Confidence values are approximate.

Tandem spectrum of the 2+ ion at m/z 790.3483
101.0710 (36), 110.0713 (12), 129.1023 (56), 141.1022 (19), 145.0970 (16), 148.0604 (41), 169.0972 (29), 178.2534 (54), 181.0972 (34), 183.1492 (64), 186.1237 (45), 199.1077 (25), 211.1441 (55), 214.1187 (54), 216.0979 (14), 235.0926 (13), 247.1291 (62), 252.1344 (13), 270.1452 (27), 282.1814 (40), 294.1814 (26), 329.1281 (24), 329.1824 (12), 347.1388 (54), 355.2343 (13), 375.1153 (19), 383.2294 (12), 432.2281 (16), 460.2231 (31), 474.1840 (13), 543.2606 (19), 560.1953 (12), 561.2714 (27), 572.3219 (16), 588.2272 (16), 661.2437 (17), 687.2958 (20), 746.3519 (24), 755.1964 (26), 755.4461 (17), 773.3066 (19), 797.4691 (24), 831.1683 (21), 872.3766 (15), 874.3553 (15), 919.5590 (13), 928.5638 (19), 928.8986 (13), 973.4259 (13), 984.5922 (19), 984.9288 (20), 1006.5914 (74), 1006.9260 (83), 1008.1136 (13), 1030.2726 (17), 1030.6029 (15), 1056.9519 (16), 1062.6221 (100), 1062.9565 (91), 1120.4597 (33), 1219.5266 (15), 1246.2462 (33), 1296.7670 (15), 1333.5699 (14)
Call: MSQLTGQN(deam)SGDVNVE
Probability correct: 70%
Other candidates: MSQLTGQNSGDVN(deam)VE, 25%
Too few site-determining ions to place the modification firmly.
Protein match: Keratin, type I cytoskeletal 9 (KRT9, P35527)
Species: Homo sapiens
Neutral mass: 1578.682 Da
Annotated peaks under the best match: 247.1291 = y2, 347.1388 = b3, 148.0604 = y1, 101.0710 = imm. Q, 1120.4597 = b11, 460.2231 = b4, 561.2714 = b5, 746.3519 = b7, 329.1281 = b3-H2O, 543.2606 = b5-H2O, 432.2281 = a4, 1219.5266 = b12, 1333.5699 = b13

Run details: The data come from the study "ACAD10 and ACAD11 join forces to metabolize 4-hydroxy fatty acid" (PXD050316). Organism: Homo sapiens. Recorded for this sample: material: cell lysate affinity pull-down; extract: anti-HA pull-down. The sample was digested using Glu-C. How were the spectra acquired? On Orbitrap Fusion Lumos, using HCD.